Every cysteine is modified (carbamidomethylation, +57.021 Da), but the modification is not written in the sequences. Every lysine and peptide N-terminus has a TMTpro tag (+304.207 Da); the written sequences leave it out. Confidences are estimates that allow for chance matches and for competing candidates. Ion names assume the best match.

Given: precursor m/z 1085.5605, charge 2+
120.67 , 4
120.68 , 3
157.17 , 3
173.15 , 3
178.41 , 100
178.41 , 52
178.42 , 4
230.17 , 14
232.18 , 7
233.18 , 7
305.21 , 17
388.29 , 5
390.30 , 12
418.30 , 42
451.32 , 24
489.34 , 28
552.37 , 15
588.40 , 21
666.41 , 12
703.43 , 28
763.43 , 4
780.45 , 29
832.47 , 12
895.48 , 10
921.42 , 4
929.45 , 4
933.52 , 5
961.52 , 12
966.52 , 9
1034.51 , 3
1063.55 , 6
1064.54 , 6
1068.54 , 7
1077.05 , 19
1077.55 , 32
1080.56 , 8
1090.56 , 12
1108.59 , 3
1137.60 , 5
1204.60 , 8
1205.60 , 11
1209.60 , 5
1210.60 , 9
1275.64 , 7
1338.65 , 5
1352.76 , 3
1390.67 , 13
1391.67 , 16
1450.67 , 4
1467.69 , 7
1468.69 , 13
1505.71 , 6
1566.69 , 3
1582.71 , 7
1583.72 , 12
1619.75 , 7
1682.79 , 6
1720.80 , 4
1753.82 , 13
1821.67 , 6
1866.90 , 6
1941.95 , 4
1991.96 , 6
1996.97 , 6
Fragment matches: 451.32 -> y1; 552.37 -> y2; 666.41 -> y3; 780.45 -> y4; 895.48 -> y5; 966.52 -> y6; 1080.56 -> y7; 1209.60 -> y8; 1338.65 -> y9; 1467.69 -> y10; 1582.71 -> y11; 418.30 -> b1; 489.34 -> b2; 588.40 -> b3; 703.43 -> b4; 832.47 -> b5; 961.52 -> b6; 1090.56 -> b7; 1204.60 -> b8; 1275.64 -> b9; 1390.67 -> b10; 763.43 -> y4-17; 1450.67 -> y10-17; 390.30 -> a1; 933.52 -> a6; 1077.05 -> parent-17^2; 305.21 -> whole tag; 1077.55 -> parent-17^2 13C; 1205.60 -> b8 13C; 1391.67 -> b10 13C; 1583.72 -> y11 13C
Leading candidate: LAVDEEENADNNTK, 0.99
Modifications: only the fixed ones; Monoisotopic mass: 2169.1047 Da; Share of listed intensity explained: 57%; Organism: Homo sapiens; Neutral mass: 2169.106 Da; Residues the ladder does not order: none

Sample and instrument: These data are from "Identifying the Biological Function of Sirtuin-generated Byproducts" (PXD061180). Organism of origin: Homo sapiens. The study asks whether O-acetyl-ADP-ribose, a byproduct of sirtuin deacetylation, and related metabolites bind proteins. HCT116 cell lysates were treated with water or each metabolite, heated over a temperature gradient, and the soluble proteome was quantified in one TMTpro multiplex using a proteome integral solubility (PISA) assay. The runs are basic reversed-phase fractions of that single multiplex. The sample: strain: HCT116; material: cell lysate; extract: soluble fraction after 48-58 °C heat gradient; multiplexed treatments: water control, O-acetyl-ADP-ribose, ADP-ribose, nicotinamide, NAD, AMP (1 mM each). Protein cleavage by trypsin. For these measurements the instrument was Orbitrap Fusion Lumos and fragmentation was done by HCD.